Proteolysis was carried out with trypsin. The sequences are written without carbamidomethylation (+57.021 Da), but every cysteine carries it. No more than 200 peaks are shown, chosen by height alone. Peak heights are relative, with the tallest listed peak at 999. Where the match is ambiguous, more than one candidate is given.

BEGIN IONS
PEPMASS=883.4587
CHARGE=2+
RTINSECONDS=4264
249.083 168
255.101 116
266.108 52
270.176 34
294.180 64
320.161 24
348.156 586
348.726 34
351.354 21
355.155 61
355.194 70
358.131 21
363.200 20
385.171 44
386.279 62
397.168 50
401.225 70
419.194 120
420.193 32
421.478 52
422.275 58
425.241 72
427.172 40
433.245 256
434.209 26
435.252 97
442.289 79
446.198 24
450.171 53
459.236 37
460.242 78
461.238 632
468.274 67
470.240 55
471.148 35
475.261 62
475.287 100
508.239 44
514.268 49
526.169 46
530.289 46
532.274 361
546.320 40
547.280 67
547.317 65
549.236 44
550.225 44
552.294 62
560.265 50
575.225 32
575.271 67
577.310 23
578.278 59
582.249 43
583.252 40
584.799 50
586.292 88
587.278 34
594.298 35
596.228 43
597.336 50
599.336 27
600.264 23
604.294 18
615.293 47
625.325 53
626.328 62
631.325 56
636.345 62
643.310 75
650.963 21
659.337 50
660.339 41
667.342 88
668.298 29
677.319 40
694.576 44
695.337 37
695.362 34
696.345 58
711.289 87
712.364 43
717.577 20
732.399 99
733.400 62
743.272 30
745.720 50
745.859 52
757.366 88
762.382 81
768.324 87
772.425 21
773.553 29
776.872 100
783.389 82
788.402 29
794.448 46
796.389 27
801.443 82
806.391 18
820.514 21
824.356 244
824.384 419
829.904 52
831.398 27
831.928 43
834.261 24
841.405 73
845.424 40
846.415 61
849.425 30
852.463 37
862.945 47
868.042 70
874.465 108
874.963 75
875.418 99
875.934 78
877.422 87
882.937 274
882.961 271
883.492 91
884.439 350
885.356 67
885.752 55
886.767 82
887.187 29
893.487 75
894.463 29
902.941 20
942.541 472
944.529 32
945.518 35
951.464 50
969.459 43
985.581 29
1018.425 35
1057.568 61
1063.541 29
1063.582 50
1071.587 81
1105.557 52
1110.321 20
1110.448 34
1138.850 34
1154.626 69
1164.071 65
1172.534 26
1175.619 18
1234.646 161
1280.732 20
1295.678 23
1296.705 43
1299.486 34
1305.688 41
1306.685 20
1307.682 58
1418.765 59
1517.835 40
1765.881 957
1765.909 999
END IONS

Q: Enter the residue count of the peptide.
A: 16 residues long.

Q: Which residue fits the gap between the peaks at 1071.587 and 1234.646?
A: The step is 163.059; tyrosine (Y) has residue mass 163.063 and matches it.

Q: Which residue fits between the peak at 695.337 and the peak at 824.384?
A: The gap amounts to 129.047; the matching residue is glutamate (E) at residue mass 129.043.

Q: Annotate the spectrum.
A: 475.29 y5+, 546.32 y6+, 732.40 y7+, 942.54 y9+, 1071.59 y10+, 1234.65 y11+, 1305.69 y12+, 1418.77 y13+, 1517.84 y14+, 348.16 b3+, 461.24 b4+, 532.27 b5+, 695.34 b6+, 824.38 b7+, 514.27 b5-H2O+, 677.32 b6-H2O+, 320.16 a3+, 433.25 a4+, 667.34 a6+, 796.39 a7+, 874.47 p-H2O++, 1765.91 p+, 733.40 y7+ isotope, 874.96 p-H2O++ isotope, 1306.69 y12+ isotope

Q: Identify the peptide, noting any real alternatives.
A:
1. TM(ox)VIAYEPIWAIGTGK [99%]

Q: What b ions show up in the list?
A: b3, b4, b5, b6 and b7.

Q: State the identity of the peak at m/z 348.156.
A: Peak at m/z 348.156, assigned b3+: the first 3 residues (TMV), charge 1+.

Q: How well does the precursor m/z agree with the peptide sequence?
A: By calculation the m/z is 883.4633, which means an error of -5.2 ppm.

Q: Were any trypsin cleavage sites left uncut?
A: None.